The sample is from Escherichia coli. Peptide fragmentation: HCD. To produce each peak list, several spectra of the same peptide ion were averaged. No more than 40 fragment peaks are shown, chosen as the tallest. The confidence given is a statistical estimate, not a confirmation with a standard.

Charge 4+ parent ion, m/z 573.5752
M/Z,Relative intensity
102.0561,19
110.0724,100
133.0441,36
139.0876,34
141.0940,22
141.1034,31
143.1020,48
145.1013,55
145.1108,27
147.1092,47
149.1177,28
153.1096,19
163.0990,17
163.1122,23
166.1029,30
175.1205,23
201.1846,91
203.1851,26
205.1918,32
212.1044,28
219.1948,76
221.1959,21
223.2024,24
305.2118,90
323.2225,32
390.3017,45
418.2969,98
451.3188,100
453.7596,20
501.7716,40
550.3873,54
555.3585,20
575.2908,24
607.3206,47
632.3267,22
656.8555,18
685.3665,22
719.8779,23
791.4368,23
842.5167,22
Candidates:
- [iTRAQ8plex]-FTTHPNPNVGC[Carbamidomethyl]VIVK[iTRAQ8plex] 99%
Molecular formula: C89[13C]14H167N27[15N]2O27S; Calculated mass: 2290.2717 Da; Bonds covered: 7 of 14; Protein: Riboflavin biosynthesis protein RibD (ribD, P25539); Residues: 19-33; Taxon: Escherichia coli
Annotated peaks: y(1) = 451.3188, y(2) = 550.3873, b(4) = 791.4368, b(6)²⁺ = 501.7716, b(8)²⁺ = 607.3206, b(9)²⁺ = 656.8555, b(10)²⁺ = 685.3665, imm H = 110.0724, imm C(cam) = 133.0441, cleaved tag = 305.2118